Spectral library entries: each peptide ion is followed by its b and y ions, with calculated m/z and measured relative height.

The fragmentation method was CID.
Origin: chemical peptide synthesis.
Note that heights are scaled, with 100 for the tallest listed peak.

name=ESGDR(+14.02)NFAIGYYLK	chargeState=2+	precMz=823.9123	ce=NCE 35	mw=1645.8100
          m/z    norm. int.           ion
      260.197             7            y2
      389.130             3            b4
      423.260            23            y3
      446.201             2        b8(2+)
      487.771             1        y8(2+)
      502.743             3        b9(2+)
      531.254             4       b10(2+)
      559.247             7            b5
      586.324            12            y4
      612.786            13       b11(2+)
      629.851            89       y10(2+)
      643.345            58            y5
      673.290             6            b6
      687.364             6       y11(2+)
      694.318            14       b12(2+)
      715.875            15       y12(2+)
      750.859            16       b13(2+)
      756.429            27            y6
      759.391           100       y13(2+)
      827.466             2            y7
      891.396            23            b8
      974.535             7            y8
     1004.480            63            b9
     1061.501            25           b10
     1088.578            14            y9
     1224.564            47           b11
     1258.694             5           y10
     1373.721             2           y11
     1387.628            41           b12
     1430.743             1           y12
     1500.712            44           b13

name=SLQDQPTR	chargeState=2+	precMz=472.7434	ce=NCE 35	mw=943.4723
          m/z    norm. int.           ion
      175.119             3            y1
      201.123            12            b2
      276.167             2            y2
      329.182             6            b3
      373.219           100            y3
      429.227             2        y7(2+)
      444.209             9            b4
      501.278            10            y4
      572.267            16            b5
      616.305            30            y5
      744.363            38            y6
      770.368             3            b7

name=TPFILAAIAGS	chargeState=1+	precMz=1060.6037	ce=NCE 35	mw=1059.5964
          m/z    norm. int.           ion
      459.260             3            b4
      489.267             1            y6
      572.344             6            b5
      602.351             3            y7
      643.381            16            b6
      714.419            57            b7
      715.435             5            y8
      827.503           100            b8
      898.540            86            b9
      955.561            36           b10

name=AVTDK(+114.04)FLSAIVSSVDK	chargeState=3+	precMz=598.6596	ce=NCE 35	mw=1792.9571
          m/z    norm. int.           ion
      171.113             1            b2
      262.140             4            y2
      268.140             2        y5(2+)
      272.160             4            b3
      315.166             2        b5(2+)
      317.674             3        y6(2+)
      361.208             7            y3
      374.216            11        y7(2+)
      387.187             1            b4
      409.735             6        y8(2+)
      445.243             7        b7(2+)
      448.240            33            y4
      453.251            12        y9(2+)
      488.759             8        b8(2+)
      524.277            37        b9(2+)
      535.272            67            y5
      580.819           100       b10(2+)
      583.327            13       y11(2+)
      629.325             6            b5
      630.353            32       b11(2+)
      634.341            83            y6
      673.869            16       b12(2+)
      717.385             3       b13(2+)
      747.425            38            y7
      761.909             6       y13(2+)
      766.920             4       b14(2+)
      776.394            13            b6
      812.433            68       y14(2+)
      818.462            12            y8
      824.433             9       b15(2+)
      889.478            11            b7
      905.494            12            y9
      976.510             6            b8
     1047.547            14            b9
     1160.631             3           b10

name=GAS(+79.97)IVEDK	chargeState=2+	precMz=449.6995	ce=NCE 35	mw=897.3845
          m/z    norm. int.           ion
      129.066             7            b2
      147.113             7            y1
      245.629             3        y4(2+)
      262.140            36            y2
      296.064            18            b3
      302.171             1        y5(2+)
      385.670             7        y6(2+)
      391.182            71            y3
      409.148            11            b4
      421.189             9        y7(2+)
      490.251           100            y4
      508.217            12            b5
      603.335            24            y5
      637.259            10            b6
      752.286             8            b7
      770.333            41            y6

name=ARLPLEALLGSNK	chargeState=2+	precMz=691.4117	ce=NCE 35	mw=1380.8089
          m/z    norm. int.           ion
      228.146             8            b2
      261.156            11            y2
      340.708             1        b6(2+)
      341.230             9            b3
      348.188             8            y3
      376.227             5        b7(2+)
      405.209            41            y4
      432.769             7        b8(2+)
      489.311             2        b9(2+)
      518.293            32            y5
      521.301             3       y10(2+)
      551.366            13            b5
      561.338             2       b11(2+)
      577.843             3       y11(2+)
      631.377            16            y6
      655.893             2       y12(2+)
      680.409            39            b6
      702.414            21            y7
      751.446            35            b7
      831.457            11            y8
      864.530            73            b8
      944.541             3            y9
      977.614           100            b9
     1034.636            34           b10
     1041.594            24           y10
     1121.668            30           b11
     1154.678            19           y11
     1235.711            23           b12

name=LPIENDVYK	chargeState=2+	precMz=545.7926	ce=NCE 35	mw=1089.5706
          m/z    norm. int.           ion
      211.144             4            b2
      310.176             3            y2
      319.661             1        y5(2+)
      324.228             1            b3
      409.245             5            y3
      440.724             7        y7(2+)
      453.271             2            b4
      489.251           100        y8(2+)
      524.271             2            y4
      638.314             5            y5
      682.341             4            b6
      767.357            14            y6
      781.409             1            b7
      880.441            18            y7
      944.472             1            b8
      977.494             5            y8

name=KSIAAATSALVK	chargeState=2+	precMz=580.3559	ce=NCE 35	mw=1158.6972
          m/z    norm. int.           ion
      216.134             5            b2
      246.181             7            y2
      271.668             4        b6(2+)
      329.218             6            b3
      359.265             6            y3
      365.708             2        b8(2+)
      380.732             7        y8(2+)
      400.255            10            b4
      401.227             5        b9(2+)
      416.250             1        y9(2+)
      430.302             9            y4
      457.769             4       b10(2+)
      471.293            23            b5
      507.303             7       b11(2+)
      516.308            17       y11(2+)
      517.334            19            y5
      542.330            17            b6
      618.382            28            y6
      643.377             7            b7
      689.419            46            y7
      730.409             5            b8
      760.456            64            y8
      801.446            14            b9
      831.493            73            y9
      914.531            28           b10
      944.578            46           y10
     1013.599            40           b11
     1031.609           100           y11

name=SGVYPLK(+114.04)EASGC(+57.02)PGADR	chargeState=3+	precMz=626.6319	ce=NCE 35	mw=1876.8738
          m/z    norm. int.           ion
      244.129            10            b3
      258.132             4        y5(2+)
      290.146             2            y2
      338.148             2        y6(2+)
      366.658             1        y7(2+)
      407.193            15            b4
      410.174             1        y8(2+)
      418.204             2            y4
      445.693             2        y9(2+)
      494.759             3        b8(2+)
      504.245             2            b5
      510.214             2       y10(2+)
      515.257            27            y5
      530.277             5        b9(2+)
      573.793             6       b10(2+)
      602.304             6       b11(2+)
      617.329            11            b6
      675.288             5            y6
      682.319             8       b12(2+)
      687.825             2       y12(2+)
      730.846             1       b13(2+)
      732.309            11            y7
      736.352           100       y13(2+)
      794.875             2       b15(2+)
      817.883            43       y14(2+)
      819.341            10            y8
      852.388             2       b16(2+)
      859.467             2            b7
      867.417             4       y15(2+)
      890.378             2            y9
     1059.547             1            b9

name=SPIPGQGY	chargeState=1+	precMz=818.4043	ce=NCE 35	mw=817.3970
          m/z    norm. int.           ion
      367.161             1            y3
      521.235           100            y5
      580.309             5            b6
      634.320            10            y6
      637.330             3            b7

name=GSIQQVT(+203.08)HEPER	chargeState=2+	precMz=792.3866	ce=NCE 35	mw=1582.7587
          m/z    norm. int.           ion
      258.145             4            b3
      304.162             1            y2
      386.203             6            b4
      401.214           100            y3
      486.225             1        y6(2+)
      514.262            10            b5
      527.762             2        b8(2+)
      530.257            61            y4
      592.283             5        b9(2+)
      599.789             5        y8(2+)
      613.330            27            b6
      640.810            13       b10(2+)
      663.818             9        y9(2+)
      667.316            56            y5
      705.331             1       b11(2+)
      720.360            18       y10(2+)
      763.876             3       y11(2+)
      917.457             3            b7
      971.443            70            y6
     1054.516            15            b8
     1070.511            32            y7
     1183.559            29            b9
     1198.570             7            y8
     1280.612             2           b10
     1326.628             7            y9
     1409.654            10           b11

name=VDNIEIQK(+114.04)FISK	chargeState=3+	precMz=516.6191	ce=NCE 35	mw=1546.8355
          m/z    norm. int.           ion
      215.103            10            b2
      234.145             7            y2
      329.146             4            b3
      347.229             4            y3
      368.721             4        y5(2+)
      432.751             4        y6(2+)
      442.230             4            b4
      489.293            15        y7(2+)
      494.297            11            y4
      553.814            13        y8(2+)
      571.272             8            b5
      601.314             1        b9(2+)
      610.356            16        y9(2+)
      667.377           100       y10(2+)
      684.356             4            b6
      701.372             2       b11(2+)
      724.891            71       y11(2+)
      736.435            10            y5
      864.494             5            y6
      977.578             2            y7
     1106.620             2            y8

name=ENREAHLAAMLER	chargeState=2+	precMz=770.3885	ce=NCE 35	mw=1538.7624
          m/z    norm. int.           ion
      304.162             3            y2
      400.194             3            b3
      417.246             2            y3
      461.230             3        b8(2+)
      496.749            10        b9(2+)
      529.237             3            b4
      548.286             3            y4
      562.269             5       b10(2+)
      570.795             2       y10(2+)
      600.274             3            b5
      619.323             7            y5
      648.846            10       y11(2+)
      683.333             3       b12(2+)
      690.360             7            y6
      705.867           100       y12(2+)
      737.333            10            b6
      803.444             5            y7
      850.417             3            b7
      921.454             3            b8
      940.503             5            y8
      992.491             3            b9
     1011.540             8            y9
     1123.531             3           b10
     1140.583             7           y10
     1236.615             5           b11
     1365.658            11           b12

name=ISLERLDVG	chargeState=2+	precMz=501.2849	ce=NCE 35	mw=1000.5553
          m/z    norm. int.           ion
      175.108            13            y2
      201.123            25            b2
      290.135             3            y3
      314.207             2            b3
      401.227            24        y7(2+)
      403.219             4            y4
      414.235            28        b7(2+)
      443.250             8            b4
      444.743             7        y8(2+)
      463.769           100        b8(2+)
      559.320            14            y5
      599.351            12            b5
      688.362            29            y6
      712.435            15            b6
      801.446            70            y7
      827.462            50            b7
      888.479            28            y8